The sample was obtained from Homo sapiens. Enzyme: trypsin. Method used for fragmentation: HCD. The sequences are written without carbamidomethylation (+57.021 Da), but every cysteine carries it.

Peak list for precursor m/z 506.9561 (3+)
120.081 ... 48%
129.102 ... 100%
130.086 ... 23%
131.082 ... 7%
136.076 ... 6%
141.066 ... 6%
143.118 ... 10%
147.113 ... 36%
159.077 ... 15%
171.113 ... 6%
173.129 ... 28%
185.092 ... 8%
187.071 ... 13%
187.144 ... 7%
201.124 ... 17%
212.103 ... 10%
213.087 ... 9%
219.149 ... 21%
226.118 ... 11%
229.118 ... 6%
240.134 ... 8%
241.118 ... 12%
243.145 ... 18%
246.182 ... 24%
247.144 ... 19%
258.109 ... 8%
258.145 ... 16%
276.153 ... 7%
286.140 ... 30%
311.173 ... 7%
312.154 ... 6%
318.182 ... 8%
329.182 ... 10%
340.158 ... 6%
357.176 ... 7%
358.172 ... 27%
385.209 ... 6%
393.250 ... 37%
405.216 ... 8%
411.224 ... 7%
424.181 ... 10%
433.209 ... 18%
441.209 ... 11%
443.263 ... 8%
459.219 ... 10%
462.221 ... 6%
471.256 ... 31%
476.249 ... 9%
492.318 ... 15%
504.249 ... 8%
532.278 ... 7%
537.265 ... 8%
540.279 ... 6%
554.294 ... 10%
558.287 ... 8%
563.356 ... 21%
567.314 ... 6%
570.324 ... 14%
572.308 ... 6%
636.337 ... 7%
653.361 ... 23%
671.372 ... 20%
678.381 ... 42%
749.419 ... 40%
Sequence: NKDIVTVAN(deam)AVFVK (99%)
Explained intensity: 75% | Cleavages seen: 12 of 13 | Protein match: Glia-derived nexin (SERPINE2, P07093) | Residues: 104-117 | Order not fixed by the main ion series: N1-K2
Assigned peaks: 147.11 is y1+ +K, 246.18 is y2+ +V, 393.25 is y3+ +F, 492.32 is y4+ +V, 563.36 is y5+ +A, 678.38 is y6+ +N(deam), 749.42 is y7+ +A, 243.15 is b2+ +NK, 358.17 is b3+ +D, 471.26 is b4+ +I, 570.32 is b5+ +V, 671.37 is b6+ +T, 129.10 is y1-H2O+, 130.09 is y1-NH3+, 226.12 is b2-NH3+, 340.16 is b3-H2O+, 653.36 is b6-H2O+, 443.26 is a4+, 143.12 is int VA-CO, 159.08 is int AN(deam)-CO, 171.11 is int VA, 173.13 is int VT-CO, 187.07 is int AN(deam), 201.12 is int VT, 219.15 is int VF-CO, 229.12 is int DI, 247.14 is int VF, 258.11 is int AN(deam)A, 286.14 is int VAN(deam), 318.18 is int AVF, 357.18 is int VAN(deam)A, 433.21 is int N(deam)AVF, 120.08 is immonium F